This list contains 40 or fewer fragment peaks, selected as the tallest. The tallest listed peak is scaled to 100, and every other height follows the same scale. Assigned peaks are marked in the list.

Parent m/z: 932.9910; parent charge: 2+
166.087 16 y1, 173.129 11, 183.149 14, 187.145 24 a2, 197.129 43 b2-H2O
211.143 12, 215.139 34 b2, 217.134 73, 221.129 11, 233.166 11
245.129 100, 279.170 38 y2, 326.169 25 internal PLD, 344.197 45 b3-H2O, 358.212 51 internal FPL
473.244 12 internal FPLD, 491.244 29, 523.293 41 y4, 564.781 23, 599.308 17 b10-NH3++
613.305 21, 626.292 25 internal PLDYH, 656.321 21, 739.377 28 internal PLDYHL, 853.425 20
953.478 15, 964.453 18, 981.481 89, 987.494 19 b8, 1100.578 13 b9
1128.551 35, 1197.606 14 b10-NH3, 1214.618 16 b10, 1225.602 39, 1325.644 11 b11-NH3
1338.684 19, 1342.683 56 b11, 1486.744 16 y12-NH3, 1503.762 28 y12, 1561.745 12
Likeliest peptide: LTFPLDYHLNQPFLF
P(correct): 65%
Not ruled out: LTFPLDYHLNQPFIF 30%
I/L variants: identical fragment masses.

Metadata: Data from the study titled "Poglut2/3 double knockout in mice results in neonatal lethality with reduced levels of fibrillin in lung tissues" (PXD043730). This one is from Mus musculus. Protease: trypsin. For these measurements the instrument was Q Exactive and fragmentation was done by HCD.